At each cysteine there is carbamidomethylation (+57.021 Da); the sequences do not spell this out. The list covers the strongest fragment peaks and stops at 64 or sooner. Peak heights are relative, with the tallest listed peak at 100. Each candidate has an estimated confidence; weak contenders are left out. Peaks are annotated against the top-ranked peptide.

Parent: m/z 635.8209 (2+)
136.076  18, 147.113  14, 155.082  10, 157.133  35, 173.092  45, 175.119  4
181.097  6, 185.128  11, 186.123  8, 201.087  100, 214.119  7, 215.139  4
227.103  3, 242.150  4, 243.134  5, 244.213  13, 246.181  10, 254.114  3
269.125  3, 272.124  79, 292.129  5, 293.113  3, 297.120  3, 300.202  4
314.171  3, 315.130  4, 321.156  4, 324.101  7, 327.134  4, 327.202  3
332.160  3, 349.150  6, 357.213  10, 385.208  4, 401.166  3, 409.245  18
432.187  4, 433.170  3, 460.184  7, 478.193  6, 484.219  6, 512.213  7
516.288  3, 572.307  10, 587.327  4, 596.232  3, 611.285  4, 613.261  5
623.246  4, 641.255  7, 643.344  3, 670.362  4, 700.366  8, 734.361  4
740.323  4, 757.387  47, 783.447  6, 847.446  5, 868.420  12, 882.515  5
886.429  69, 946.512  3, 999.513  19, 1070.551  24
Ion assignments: b2 (201.087) | b3 (272.124) | y8 (886.429) | y7 (757.387) | a2 (173.092) | int(AI-28) (157.133) | y10 (1070.551) | y9 (999.513) | Imm-Y (136.076) | y3 (409.245) | y1 (147.113) | y8-18 (868.420) | int(AI) (185.128) | y2 (246.181) | y4 (572.307) | a4 (357.213) | y6 (700.366) | int(GGAY) (349.150) | int(GAY) (292.129) | int(IE) (243.134) | b4 (385.208) | int(EGGA) (315.130) | int(IE-28) (215.139) | int(YY) (327.134) | int(EAI) (314.171) | y5 (643.344) | b3-18 (254.114)
Match: AEAIEGGAYYVK
Confidence in the match: secure, 99%
Close rivals: none in contention
Molecular formula: C58H87N13O19
Calculated monoisotopic mass: 1269.6241 Da
Intensity explained: 76%
Protein match: protein disulfide-isomerase (EHI_071590, C4MB38)
Species: Entamoeba histolytica
Neutral mass: 1269.627 Da
Residues whose order the peaks leave open: A1-E2

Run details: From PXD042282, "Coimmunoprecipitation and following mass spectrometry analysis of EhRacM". Biological source: Entamoeba histolytica HM-1:IMSS. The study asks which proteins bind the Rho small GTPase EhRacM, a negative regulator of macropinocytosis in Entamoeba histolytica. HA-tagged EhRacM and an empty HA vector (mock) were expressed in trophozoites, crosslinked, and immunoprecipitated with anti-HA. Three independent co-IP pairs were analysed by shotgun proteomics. Experimental condition: strain: HM-1:IMSS; material: trophozoites; genotype: HA-EhRacM overexpression; treatment: DSP crosslinking; medium: BIS medium; extract: anti-HA co-immunoprecipitation eluate. The peptides result from digestion with trypsin. Analysis was carried out on Orbitrap Fusion Lumos.